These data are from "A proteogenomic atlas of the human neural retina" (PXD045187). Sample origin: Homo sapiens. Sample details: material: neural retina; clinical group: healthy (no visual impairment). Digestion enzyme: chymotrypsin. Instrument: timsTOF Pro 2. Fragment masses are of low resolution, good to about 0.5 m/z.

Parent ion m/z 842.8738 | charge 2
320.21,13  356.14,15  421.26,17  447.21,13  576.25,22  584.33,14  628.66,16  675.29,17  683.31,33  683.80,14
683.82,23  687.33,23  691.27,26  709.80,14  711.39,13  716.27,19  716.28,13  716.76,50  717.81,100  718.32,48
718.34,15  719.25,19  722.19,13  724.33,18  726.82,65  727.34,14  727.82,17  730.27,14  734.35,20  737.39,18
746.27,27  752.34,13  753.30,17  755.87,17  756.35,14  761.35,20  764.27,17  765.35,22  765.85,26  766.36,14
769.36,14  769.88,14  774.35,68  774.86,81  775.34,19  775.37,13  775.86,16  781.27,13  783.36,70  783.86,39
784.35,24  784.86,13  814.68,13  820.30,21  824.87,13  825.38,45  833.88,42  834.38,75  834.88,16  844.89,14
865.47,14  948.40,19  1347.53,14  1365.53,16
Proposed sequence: SSSQGEDEKTSQTSLT (confidence 99%)
Modified residues: none
Chemical formula: C65H109N19O33
Mass error: -6.2 ppm
Intensity explained: 26%
From protein: Soluble lamin-associated protein of 75 kDa (FAM169A, Q9Y6X4)
Position in protein: 348-363
Taxon: Homo sapiens
Cleavage: one end was not made by the enzyme
Residues the ladder does not order: S3-G5, T10-Q12
What each peak is:
320.21,13[y3]  356.14,15[unknown]  421.26,17[y4]  447.21,13[b5]  576.25,22[b6]  584.33,14[unknown]  628.66,16[unknown]  675.29,17[unknown]  683.31,33[b13++]  683.80,14[unknown]
683.82,23[unknown]  687.33,23[unknown]  691.27,26[b7]  709.80,14[unknown]  711.39,13[unknown]  716.27,19[unknown]  716.28,13[unknown]  716.76,50[unknown]  717.81,100[unknown]  718.32,48[unknown]
718.34,15[unknown]  719.25,19[unknown]  722.19,13[unknown]  724.33,18[unknown]  726.82,65[b14++]  727.34,14[unknown]  727.82,17[unknown]  730.27,14[unknown]  734.35,20[unknown]  737.39,18[y7]
746.27,27[unknown]  752.34,13[unknown]  753.30,17[unknown]  755.87,17[y14++]  756.35,14[unknown]  761.35,20[unknown]  764.27,17[unknown]  765.35,22[unknown]  765.85,26[unknown]  766.36,14[unknown]
769.36,14[unknown]  769.88,14[unknown]  774.35,68[unknown]  774.86,81[unknown]  775.34,19[unknown]  775.37,13[unknown]  775.86,16[unknown]  781.27,13[unknown]  783.36,70[b15++]  783.86,39[unknown]
784.35,24[unknown]  784.86,13[unknown]  814.68,13[unknown]  820.30,21[b8]  824.87,13[unknown]  825.38,45[unknown]  833.88,42[p-H2O++]  834.38,75[unknown]  834.88,16[unknown]  844.89,14[unknown]
865.47,14[y8]  948.40,19[b9]  1347.53,14[b13-H2O]  1365.53,16[b13]